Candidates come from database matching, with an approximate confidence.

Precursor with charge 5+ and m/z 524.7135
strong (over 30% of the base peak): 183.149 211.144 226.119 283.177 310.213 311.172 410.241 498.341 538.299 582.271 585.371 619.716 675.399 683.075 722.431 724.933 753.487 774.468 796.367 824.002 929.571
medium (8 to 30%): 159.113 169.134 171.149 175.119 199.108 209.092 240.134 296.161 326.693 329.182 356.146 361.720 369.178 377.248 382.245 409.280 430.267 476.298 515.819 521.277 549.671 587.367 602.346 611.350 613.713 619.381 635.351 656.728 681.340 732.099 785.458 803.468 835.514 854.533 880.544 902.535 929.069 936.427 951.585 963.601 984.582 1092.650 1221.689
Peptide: AAS[Dehydrated]VVQPQPLVVVKEEKIHSPIIR (0.75)
Peak identities:
- 619.716: y16³⁺
- 538.299: b6
- 226.119: int QP
- 774.468: y13²⁺
- 824.002: y14²⁺
- 722.431: y6
- 211.144: int PL
- 585.371: y5
- 410.241: b5
- 183.149: int PL-CO
- 724.933: y12²⁺
- 675.399: y11²⁺
- 311.172: b4
- 498.341: y4
- 283.177: a4
- 929.571: y16²⁺ 13C
- 310.213: int PLV
- 929.069: y16²⁺
- 549.671: y14³⁺
- 835.514: y7
- 880.544: y15²⁺
- 1221.689: y10
- 409.280: int PLVV
- 611.350: y10²⁺
- 984.582: y17-NH3²⁺
- 361.720: y6²⁺
- 175.119: y1
- 382.245: a5
- 1092.650: y9
- 587.367: y15³⁺
- 521.277: b6-NH3
- 963.601: y8
- 635.351: b7
- 602.346: y10-H2O²⁺
- 240.134: int AS[Dehydrated]V

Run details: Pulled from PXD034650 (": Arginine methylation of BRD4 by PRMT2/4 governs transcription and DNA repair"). The material is from Homo sapiens. Experimental condition: strain: HEK293T; material: Myc-BRD4 immunoprecipitate gel band; genotype: overexpression of Myc-BRD4. The sample was digested using trypsin. The fragmentation method was HCD, and the measurements were made on Orbitrap Fusion Lumos.